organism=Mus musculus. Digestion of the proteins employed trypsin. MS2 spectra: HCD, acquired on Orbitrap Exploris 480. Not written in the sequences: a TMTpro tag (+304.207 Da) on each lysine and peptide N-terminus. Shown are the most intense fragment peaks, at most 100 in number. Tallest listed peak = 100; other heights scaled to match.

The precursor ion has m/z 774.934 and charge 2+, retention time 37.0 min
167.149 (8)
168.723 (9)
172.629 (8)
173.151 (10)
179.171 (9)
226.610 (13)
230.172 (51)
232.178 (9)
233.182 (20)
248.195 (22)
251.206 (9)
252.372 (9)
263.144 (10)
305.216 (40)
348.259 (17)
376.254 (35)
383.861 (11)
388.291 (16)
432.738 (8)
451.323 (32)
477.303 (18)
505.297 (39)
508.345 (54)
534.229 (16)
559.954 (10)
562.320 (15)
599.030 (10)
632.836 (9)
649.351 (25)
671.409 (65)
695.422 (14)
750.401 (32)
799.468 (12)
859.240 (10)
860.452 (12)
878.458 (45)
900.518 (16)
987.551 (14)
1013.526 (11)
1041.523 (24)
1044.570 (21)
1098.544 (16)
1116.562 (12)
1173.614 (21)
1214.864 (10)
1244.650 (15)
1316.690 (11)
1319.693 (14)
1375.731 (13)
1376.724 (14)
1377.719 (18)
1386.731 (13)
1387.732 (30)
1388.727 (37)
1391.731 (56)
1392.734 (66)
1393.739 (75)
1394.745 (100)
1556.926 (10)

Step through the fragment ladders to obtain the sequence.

The precursor at m/z 774.934 with charge 2+ has a neutral mass of 1547.853 Da.

y-ion ladder, read starting at the C-terminus, from H2O plus a proton (19.018):
y1 451.323: +432.305 = K(+304.21)
y2 508.345: +57.022 = G
y3 671.409: +163.064 = Y
y4 799.468: +128.059 = Q
y5 900.518: +101.050 = T
y6 987.551: +87.033 = S
y7 1044.570: +57.019 = G
y8 1173.614: +129.044 = E
Taking the last y ion from MH+ leaves 375.25 = A with the terminal +304.21

Reading the b ions from the N-terminus, with a proton (1.007) as the start:
b1 376.254: +375.247 = A with the terminal +304.21
b2 505.297: +129.043 = E
b3 562.320: +57.023 = G
b4 649.351: +87.031 = S
b5 750.401: +101.050 = T
b6 878.458: +128.057 = Q
b7 1041.523: +163.065 = Y
b8 1098.544: +57.021 = G
Interval from the last b ion to the full peptide (MH+ less H2O): 432.31 = K(+304.21)

AEGSTQYGK, calculated mass 1547.844 Da, is the peptide that was matched.

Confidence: 99%
Explained peaks:
* 305.216 = whole tag
* 348.259 = a1
* 376.254 = b1
* 451.323 = y1
* 477.303 = a2
* 505.297 = b2
* 508.345 = y2
* 562.320 = b3
* 649.351 = b4
* 671.409 = y3
* 750.401 = b5
* 799.468 = y4
* 860.452 = b6-H2O
* 878.458 = b6
* 900.518 = y5
* 987.551 = y6
* 1013.526 = a7
* 1041.523 = b7
* 1044.570 = y7
* 1098.544 = b8
* 1173.614 = y8